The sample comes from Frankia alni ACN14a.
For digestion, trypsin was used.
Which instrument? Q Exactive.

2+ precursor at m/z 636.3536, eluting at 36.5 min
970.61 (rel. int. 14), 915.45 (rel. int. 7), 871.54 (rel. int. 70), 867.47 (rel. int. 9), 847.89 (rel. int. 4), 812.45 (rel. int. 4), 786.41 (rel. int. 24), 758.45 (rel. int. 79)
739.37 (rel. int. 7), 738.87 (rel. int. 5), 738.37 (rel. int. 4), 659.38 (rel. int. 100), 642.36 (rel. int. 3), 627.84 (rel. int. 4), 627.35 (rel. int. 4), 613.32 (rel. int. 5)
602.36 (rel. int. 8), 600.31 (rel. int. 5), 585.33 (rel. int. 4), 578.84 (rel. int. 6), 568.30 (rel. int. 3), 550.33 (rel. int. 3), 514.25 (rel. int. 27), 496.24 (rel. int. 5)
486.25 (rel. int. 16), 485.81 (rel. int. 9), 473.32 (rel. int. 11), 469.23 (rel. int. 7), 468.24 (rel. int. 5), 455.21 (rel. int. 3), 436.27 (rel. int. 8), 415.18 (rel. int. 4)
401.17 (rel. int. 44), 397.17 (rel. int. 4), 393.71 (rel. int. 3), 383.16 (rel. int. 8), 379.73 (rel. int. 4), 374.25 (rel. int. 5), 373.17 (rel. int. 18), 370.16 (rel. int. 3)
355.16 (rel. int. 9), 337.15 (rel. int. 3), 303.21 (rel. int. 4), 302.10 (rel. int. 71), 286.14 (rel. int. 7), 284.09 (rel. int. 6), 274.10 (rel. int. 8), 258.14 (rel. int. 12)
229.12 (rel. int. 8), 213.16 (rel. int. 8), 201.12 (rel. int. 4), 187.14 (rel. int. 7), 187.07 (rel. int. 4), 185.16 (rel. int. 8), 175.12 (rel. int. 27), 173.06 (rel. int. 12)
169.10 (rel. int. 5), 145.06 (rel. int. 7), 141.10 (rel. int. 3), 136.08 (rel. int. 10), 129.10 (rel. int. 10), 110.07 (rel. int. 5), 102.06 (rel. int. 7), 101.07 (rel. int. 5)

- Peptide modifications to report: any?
  Yes, specifically deamidation on N1.

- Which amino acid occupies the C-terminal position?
  R, that is, arginine.

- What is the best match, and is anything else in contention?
  N(+0.98)GEVLVGEVAKR
Estimated probability: 99%
Competing matches: none found

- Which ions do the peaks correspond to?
  * 102.06 = immonium E
* 145.06 = a2+
* 173.06 = b2+
* 175.12 = y1+
* 185.16 = int. VL-CO
* 187.07 = int. GE
* 201.12 = int. EV-CO
* 213.16 = int. VL
* 229.12 = int. EV
* 274.10 = a3+
* 284.09 = b3-H2O+
* 286.14 = int. GEV
* 302.10 = b3+
* 303.21 = y2+
* 373.17 = a4+
* 374.25 = y3+
* 379.73 = y7++
* 383.16 = b4-H2O+
* 401.17 = b4+
* 436.27 = y8++
* 473.32 = y4+
* 485.81 = y9++
* 496.24 = b5-H2O+
* 514.25 = b5+
* 550.33 = y10++
* 578.84 = y11++
* 585.33 = y5-NH3+
* 602.36 = y5+
* 613.32 = b6+
* 627.35 = precursor-H2O++
* 627.84 = precursor-NH3++
* 642.36 = y6-NH3+
* 659.38 = y6+
* 758.45 = y7+
* 871.54 = y8+
* 970.61 = y9+

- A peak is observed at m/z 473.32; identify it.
  Identity of m/z 473.32: y4+ - the last 4 residues (VAKR), charge 1+.

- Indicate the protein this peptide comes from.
  Chaperone protein DnaK (dnaK, Q0RBC4), residues 45 to 56.

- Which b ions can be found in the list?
  b2, b3, b4, b5 and b6.